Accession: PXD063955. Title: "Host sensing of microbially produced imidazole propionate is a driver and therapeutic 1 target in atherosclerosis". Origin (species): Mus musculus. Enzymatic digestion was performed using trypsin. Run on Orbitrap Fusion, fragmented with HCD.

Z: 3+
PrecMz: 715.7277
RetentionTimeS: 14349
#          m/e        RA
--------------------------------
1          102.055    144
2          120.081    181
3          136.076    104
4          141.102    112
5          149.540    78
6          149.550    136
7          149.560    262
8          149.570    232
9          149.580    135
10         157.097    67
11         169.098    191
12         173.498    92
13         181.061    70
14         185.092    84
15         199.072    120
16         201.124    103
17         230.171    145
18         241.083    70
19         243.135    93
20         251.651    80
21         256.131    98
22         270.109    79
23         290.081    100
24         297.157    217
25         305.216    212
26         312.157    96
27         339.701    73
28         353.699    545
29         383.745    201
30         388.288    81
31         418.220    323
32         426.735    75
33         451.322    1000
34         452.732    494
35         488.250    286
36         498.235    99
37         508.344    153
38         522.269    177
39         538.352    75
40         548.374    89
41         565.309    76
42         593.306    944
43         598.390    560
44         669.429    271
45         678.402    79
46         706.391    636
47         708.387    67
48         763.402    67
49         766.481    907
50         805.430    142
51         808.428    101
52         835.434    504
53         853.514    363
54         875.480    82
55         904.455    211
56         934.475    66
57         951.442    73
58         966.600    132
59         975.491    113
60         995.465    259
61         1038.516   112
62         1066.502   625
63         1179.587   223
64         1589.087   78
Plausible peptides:
#1 [+304.2071]-GC[+57.0215]ALQ[+0.9840]C[+57.0215]AILSPAFK[+304.2071] (confidence 0.99)
Mods: a TMTpro tag on the N-terminus, carbamidomethylation on C2, deamidation on Q5, carbamidomethylation on C6 and a TMTpro tag on K14 | Molecular formula: C83[13C]14H159N19[15N]4O26S2 | Share of listed intensity explained: 59% | Bonds covered: 12 of 13 | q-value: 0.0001 | Precursor neutral mass: 2144.161 Da
What each peak is: imm. F 120.081, int. PA-28 141.102, int. SP-28 157.097, int. PA 169.098, int. SP 185.092, int. LS 201.124, int. LQ[+0.9840] 243.135, int. SPA 256.131, int. Q[+0.9840]C[+57.0215] 290.081, cleaved tag 305.216, y4^2 383.745, y1 451.322, b2 522.269, a3 565.309, b3 593.306, y2 598.390, y3 669.429, b4 706.391, y4 766.481, b5 835.434, y5 853.514, y6 966.600, b6 995.465, b7 1066.502, b8 1179.587